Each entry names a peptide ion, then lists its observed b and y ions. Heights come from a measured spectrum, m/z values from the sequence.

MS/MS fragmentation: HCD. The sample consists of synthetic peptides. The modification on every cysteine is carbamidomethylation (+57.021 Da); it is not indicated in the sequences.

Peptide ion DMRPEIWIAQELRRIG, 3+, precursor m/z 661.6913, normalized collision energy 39
189.123 3 y2
247.075 3 b2
307.708 23 y5²⁺
345.224 8 y3
403.176 13 b3
436.259 2 y7²⁺
464.721 3 b7²⁺
471.778 5 y8²⁺
528.320 5 y9²⁺
614.410 2 y5
621.359 15 y10²⁺
629.271 22 b5
677.901 25 y11²⁺
742.355 32 b6
790.949 100 y13²⁺
871.511 3 y7
928.435 25 b7
942.548 5 y8
1041.519 5 b8
1112.556 3 b9

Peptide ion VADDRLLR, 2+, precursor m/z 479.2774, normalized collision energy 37
171.113 12 b2
175.119 62 y1
279.198 50 y4²⁺
286.140 3 b3
288.203 6 y2
336.711 100 y5²⁺
394.225 7 y6²⁺
401.287 14 y3
429.743 10 y7²⁺
557.268 11 b5
670.352 6 b6
783.436 10 b7

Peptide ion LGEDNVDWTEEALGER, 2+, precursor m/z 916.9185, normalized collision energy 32
171.113 9 b2
175.119 12 y1
300.155 6 b3
304.162 2 y2
361.183 20 y3
415.182 12 b4
474.267 10 y4
529.225 7 b5
545.304 17 y5
628.294 9 b6
674.347 16 y6
743.321 5 b7
803.389 20 y7
904.437 52 y8
929.400 1 b8
1090.516 54 y9
1205.543 100 y10
1304.612 16 y11
1418.655 10 y12
1533.682 8 y13
1662.724 1 y14
1719.746 1 y15

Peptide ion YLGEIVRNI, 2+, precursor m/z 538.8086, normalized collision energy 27
277.155 18 b2
334.176 4 b3
402.246 5 y3
457.277 1 y8²⁺
463.219 4 b4
501.314 11 y4
614.398 14 y5
743.441 6 y6
800.462 100 y7
831.472 1 b7
913.547 11 y8

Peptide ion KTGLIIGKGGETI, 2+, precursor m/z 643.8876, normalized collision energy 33
132.102 9 y1
230.150 22 b2
233.150 37 y2
287.171 5 b3
400.255 25 b4
476.235 3 y5
513.340 42 b5
527.816 8 b11²⁺
578.340 12 b12²⁺
604.330 28 y6
626.424 32 b6
661.352 100 y7
683.445 11 b7
774.436 78 y8
811.540 9 b8
868.561 2 b9
887.520 42 y9
925.583 5 b10
1000.604 6 y10
1054.625 12 b11
1057.625 31 y11
1155.673 2 b12
1158.673 25 y12

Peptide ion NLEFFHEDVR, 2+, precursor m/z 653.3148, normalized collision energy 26
175.119 6 y1
228.134 37 b2
274.187 100 y2
328.162 2 y5²⁺
357.177 24 b3
389.214 4 y3
401.696 2 y6²⁺
475.230 10 y7²⁺
504.245 8 b4
518.257 10 y4
539.751 27 y8²⁺
596.293 14 y9²⁺
651.314 3 b5
655.316 28 y5
788.373 5 b6
802.384 26 y6
917.415 3 b7
949.453 36 y7
1032.442 44 b8
1078.495 31 y8
1131.510 2 b9

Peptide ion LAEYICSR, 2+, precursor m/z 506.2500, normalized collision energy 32
175.119 10 y1
185.128 56 b2
262.151 10 y2
268.136 6 y4²⁺
314.171 15 b3
349.668 2 y5²⁺
422.182 46 y3
477.234 3 b4
535.266 47 y4
698.329 71 y5
827.372 100 y6
898.409 60 y7

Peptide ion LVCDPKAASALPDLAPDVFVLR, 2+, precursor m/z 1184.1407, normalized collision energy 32
175.119 12 y1
213.160 11 b2
288.203 4 y2
373.190 6 b3
387.271 3 y3
488.217 10 b4
534.340 6 y4
633.408 43 y5
713.365 4 b6
784.402 14 b7
845.488 23 y7
855.439 14 b8
916.525 15 y8
940.536 15 y18²⁺
942.471 3 b9
1013.508 6 b10
1029.609 35 y9
1126.593 10 b11
1127.599 12 y21²⁺
1144.636 5 y10
1241.689 100 y11
1354.773 17 y12
1425.810 14 y13
1512.842 22 y14
1583.879 18 y15
1654.916 9 y16

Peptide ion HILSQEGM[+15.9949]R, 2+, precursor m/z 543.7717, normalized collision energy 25
175.119 2 y1
251.150 97 b2
364.234 13 b3
379.176 6 y3
451.266 3 b4
475.242 3 y8²⁺
508.218 3 y4
579.325 2 b5
636.277 3 y5
708.367 3 b6
723.309 22 y6
836.393 100 y7
949.477 17 y8

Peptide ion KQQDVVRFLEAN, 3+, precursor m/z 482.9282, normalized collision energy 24
133.061 48 y1
204.098 13 y2
333.140 2 y3
427.746 4 b7²⁺
500.246 4 b4
501.280 4 b8²⁺
557.822 24 b9²⁺
599.315 3 b5
622.343 72 b10²⁺
657.862 100 b11²⁺

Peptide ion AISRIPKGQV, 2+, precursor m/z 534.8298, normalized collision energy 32
118.086 8 y1
185.128 27 b2
246.145 10 y2
303.166 12 y3
383.750 4 b7²⁺
412.261 14 b8²⁺
428.262 52 b4
431.261 10 y4
442.769 13 y8²⁺
476.290 42 b9²⁺
499.311 14 y9²⁺
528.314 45 y5
541.346 74 b5
641.398 7 y6
766.493 100 b7
884.531 64 y8

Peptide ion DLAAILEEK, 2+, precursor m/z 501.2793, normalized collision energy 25
147.113 2 y1
229.118 65 b2
276.155 6 y2
300.155 29 b3
316.187 2 y5²⁺
371.193 16 b4
387.224 3 y7²⁺
405.198 6 y3
443.766 1 y8²⁺
484.277 4 b5
518.282 21 y4
631.366 27 y5
702.403 48 y6
773.440 100 y7

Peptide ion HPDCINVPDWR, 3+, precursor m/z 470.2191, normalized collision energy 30
175.119 10 y1
235.119 11 b2
255.592 1 b4²⁺
287.143 29 y4²⁺
312.134 2 b5²⁺
350.146 3 b3
361.198 100 y2
418.690 3 b7²⁺
476.225 14 y3
510.177 48 b4
573.278 78 y4
623.261 17 b5
672.346 7 y5
737.304 39 b6
786.389 6 y6
836.372 4 b7

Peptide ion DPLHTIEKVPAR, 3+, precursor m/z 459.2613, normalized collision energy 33
172.108 12 y3²⁺
175.119 18 y1
213.087 7 b2
221.642 2 y4²⁺
246.156 4 y2
285.690 2 y5²⁺
343.209 100 y3
442.277 23 y4
457.277 4 y8²⁺
463.230 7 b4
525.806 15 y9²⁺
564.278 7 b5
570.372 12 y5
582.348 7 y10²⁺
630.875 1 y11²⁺
677.362 4 b6
699.415 9 y6
806.404 9 b7
812.499 6 y7
913.547 7 y8
934.499 2 b8